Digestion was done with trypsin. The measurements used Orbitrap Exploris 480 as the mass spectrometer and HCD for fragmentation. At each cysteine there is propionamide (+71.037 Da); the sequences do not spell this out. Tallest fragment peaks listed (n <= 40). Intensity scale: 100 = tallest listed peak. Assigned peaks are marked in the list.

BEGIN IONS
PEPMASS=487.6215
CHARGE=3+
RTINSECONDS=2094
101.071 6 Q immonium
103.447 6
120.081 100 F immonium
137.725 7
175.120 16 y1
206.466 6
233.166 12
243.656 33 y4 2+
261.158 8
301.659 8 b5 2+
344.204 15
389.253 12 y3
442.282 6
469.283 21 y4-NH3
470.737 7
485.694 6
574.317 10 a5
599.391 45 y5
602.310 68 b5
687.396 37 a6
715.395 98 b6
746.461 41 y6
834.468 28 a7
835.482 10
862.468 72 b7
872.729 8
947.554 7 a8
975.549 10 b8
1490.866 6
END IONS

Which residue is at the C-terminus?
Arginine, i.e. R.

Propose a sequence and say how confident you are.
  MRVSQLFLPTLR - high, 99%

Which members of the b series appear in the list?
b5, b6, b7 and b8.

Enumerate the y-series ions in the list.
y1, y3, y4, y5 and y6.